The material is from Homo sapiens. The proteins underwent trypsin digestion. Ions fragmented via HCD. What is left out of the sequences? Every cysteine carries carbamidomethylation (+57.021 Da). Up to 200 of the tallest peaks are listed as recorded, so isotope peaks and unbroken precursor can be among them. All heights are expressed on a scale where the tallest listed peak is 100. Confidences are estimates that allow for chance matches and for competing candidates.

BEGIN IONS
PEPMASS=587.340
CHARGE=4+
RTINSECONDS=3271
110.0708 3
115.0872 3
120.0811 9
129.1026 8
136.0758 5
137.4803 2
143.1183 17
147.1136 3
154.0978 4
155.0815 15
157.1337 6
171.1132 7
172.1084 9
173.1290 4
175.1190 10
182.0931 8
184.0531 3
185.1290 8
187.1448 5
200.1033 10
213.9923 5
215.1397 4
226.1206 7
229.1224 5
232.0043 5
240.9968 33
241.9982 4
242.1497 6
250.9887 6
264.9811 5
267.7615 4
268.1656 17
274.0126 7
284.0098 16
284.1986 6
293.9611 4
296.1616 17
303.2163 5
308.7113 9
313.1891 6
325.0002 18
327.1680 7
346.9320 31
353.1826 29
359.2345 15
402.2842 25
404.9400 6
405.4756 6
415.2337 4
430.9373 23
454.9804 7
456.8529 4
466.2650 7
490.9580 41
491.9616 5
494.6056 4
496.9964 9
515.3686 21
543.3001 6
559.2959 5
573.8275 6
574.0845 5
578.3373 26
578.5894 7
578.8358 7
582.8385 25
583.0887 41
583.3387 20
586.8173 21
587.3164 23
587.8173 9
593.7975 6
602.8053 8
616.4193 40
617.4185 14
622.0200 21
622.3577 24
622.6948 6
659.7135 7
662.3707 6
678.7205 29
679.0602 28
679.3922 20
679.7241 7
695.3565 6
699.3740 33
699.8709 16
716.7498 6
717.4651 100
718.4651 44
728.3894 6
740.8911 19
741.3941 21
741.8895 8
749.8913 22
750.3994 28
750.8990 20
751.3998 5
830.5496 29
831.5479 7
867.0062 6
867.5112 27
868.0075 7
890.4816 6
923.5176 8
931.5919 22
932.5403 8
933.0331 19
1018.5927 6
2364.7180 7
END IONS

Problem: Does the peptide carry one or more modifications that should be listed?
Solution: The answer is no.

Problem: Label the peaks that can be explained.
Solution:
y1: 175.1190
y2: 303.2163
y3: 402.2842
y4: 515.3686
y5: 616.4193
y5++: 308.7113
y6: 717.4651
y6++: 359.2345
y7: 830.5496
y8: 931.5919
y15++: 867.0062
y15+++: 578.3373
y16++: 932.5403
y16+++: 622.0200
y17+++: 659.7135
y18+++: 678.7205
b2: 200.1033
b3: 313.1891
y16-H2O++: 923.5176
b2-H2O: 182.0931
b3-NH3: 296.1616
b4-NH3: 353.1826
b5-NH3: 466.2650
b10-H2O++: 543.3001
b13-H2O++: 699.3740
b14-H2O++: 749.8913
b14-NH3++: 750.3994
a2: 172.1084
precursor-H2O++++: 582.8385
precursor-NH3++++: 583.0887
int. IG-CO: 143.1183
int. AI-CO: 157.1337
int. IG: 171.1132
int. AI: 185.1290
int. TL-CO: 187.1448
int. TL: 215.1397
int. PQ: 226.1206
int. AIG: 242.1497
int. IGL: 284.1986
int. PQT: 327.1680
immonium Y: 136.0758
precursor-NH3++++ isotope: 583.3387
y5 isotope: 617.4185
y16+++ isotope: 622.3577
y16+++ 2nd isotope: 622.6948
y18+++ isotope: 679.0602
y18+++ 2nd isotope: 679.3922
y18+++ 3rd isotope: 679.7241
b13-H2O++ isotope: 699.8709
y6 isotope: 718.4651
b14-NH3++ isotope: 750.8990
b14-NH3++ 2nd isotope: 751.3998
y7 isotope: 831.5479

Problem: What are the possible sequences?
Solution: QAIGLMGYRLSPQTLTTIVKR (confidence 99%)

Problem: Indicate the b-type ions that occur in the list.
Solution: b2 and b3.

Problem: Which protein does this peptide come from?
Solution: Grancalcin (GCA, P28676), residues 146 to 166.